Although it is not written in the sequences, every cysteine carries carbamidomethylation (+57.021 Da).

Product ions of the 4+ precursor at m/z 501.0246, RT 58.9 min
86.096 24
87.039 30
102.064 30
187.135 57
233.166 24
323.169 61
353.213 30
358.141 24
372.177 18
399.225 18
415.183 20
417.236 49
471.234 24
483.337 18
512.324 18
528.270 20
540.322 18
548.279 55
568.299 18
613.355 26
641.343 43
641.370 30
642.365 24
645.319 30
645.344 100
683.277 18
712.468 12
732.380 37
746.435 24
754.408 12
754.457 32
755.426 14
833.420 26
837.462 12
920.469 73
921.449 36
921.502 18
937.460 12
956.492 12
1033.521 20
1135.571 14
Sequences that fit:
1. ILGVEEIITLSTSPMELR (0.90)
Modified residues: none; Elemental formula: C88H153N21O29S; Calculated mass: 2000.0864 Da; Error: -8.5 ppm; Intensity explained: 25%; Bonds covered: 5 of 17; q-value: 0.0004; Protein match: Urease accessory protein UreF (ureF, A0A6F8EFB2); Order taken from the database: I1-E6, I7-T9, L10-S13, E16-R18
Interpreted peaks: 86.096 is immonium L/I, 323.169 is y5++, 358.141 is int PME, 399.225 is y3-H2O+, 417.236 is y3+, 548.279 is y4+, 641.343 is b6+, 1033.521 is y9+

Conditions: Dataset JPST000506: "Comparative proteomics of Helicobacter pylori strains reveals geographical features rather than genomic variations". Sample details: organism: Helicobacter pylori. The proteins underwent trypsin digestion.